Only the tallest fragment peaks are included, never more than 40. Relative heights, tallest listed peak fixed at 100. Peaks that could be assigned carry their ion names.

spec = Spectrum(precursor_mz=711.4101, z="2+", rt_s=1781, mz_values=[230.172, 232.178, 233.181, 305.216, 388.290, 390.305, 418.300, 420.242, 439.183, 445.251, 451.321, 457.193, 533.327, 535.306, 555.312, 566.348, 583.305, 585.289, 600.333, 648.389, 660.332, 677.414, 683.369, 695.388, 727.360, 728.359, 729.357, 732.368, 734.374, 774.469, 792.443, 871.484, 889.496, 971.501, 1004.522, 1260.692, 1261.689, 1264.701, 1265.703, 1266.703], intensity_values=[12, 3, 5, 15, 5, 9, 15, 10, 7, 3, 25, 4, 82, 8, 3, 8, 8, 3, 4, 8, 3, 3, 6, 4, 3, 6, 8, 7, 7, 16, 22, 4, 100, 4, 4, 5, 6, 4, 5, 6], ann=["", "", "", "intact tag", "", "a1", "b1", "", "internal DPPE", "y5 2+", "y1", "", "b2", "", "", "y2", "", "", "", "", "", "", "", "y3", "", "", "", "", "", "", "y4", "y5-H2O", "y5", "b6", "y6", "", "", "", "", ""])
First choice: (tmtpro)-LDPPEDK(tmtpro)
Confidence: firm
Mods: a TMTpro tag on the N-terminus and a TMTpro tag on K7
Chemical formula: C51[13C]14H106N10[15N]4O20
Theoretical neutral mass: 1420.8059 Da
Error: -0.2 ppm
Backbone bonds with an ion: 6 of 6
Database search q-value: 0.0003

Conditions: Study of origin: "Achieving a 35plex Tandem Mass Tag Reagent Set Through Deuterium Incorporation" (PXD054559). Origin (species): Homo sapiens. Conditions of this sample: material: cells. The proteins were cleaved with trypsin. The method of fragmentation was HCD.